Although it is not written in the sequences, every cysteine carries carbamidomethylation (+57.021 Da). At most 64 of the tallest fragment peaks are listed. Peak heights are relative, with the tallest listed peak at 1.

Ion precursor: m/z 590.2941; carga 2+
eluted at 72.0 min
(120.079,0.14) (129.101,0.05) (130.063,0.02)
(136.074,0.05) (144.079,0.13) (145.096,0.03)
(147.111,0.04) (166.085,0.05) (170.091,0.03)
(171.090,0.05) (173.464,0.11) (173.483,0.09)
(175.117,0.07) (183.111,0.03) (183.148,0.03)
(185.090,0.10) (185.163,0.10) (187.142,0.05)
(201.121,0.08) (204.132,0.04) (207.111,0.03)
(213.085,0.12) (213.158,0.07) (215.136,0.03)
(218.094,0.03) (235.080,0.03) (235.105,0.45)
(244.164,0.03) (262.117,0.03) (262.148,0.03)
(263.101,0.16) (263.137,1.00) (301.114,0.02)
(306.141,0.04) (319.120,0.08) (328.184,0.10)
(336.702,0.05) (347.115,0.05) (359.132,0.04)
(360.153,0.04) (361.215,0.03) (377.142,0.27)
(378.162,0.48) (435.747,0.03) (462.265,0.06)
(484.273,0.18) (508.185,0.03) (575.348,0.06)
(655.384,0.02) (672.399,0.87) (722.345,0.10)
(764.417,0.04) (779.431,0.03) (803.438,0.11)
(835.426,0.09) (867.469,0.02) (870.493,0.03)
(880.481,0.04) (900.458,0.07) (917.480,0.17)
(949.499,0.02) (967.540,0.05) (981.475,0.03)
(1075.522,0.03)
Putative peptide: DFNMPLTVSR (confidence 99%)
Calculated monoisotopic mass: 1178.5754 Da; Cleavages seen: 8 of 9; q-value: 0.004; Protein's organism: Labeo rohita
Identified fragments: 175.117 -> y1, 262.148 -> y2, 361.215 -> y3, 462.265 -> y4, 575.348 -> y5, 672.399 -> y6, 336.702 -> y6^2, 803.438 -> y7, 917.480 -> y8, 263.101 -> b2, 377.142 -> b3, 508.185 -> b4, 655.384 -> y6-NH3, 328.184 -> y6-NH3^2, 900.458 -> y8-NH3, 359.132 -> b3-H2O, 235.105 -> a2, 120.079 -> imm F

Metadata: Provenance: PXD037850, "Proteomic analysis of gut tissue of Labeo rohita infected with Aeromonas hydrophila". Organism: Labeo rohita. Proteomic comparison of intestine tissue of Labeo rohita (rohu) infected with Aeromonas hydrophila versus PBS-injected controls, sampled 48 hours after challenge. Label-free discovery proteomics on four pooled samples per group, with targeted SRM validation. The sample: material: intestine tissue; treatment: vehicle (PBS injection); time: 48 hours post infection. The sample was digested using trypsin. The measurements used Orbitrap Fusion as the mass spectrometer and HCD for fragmentation.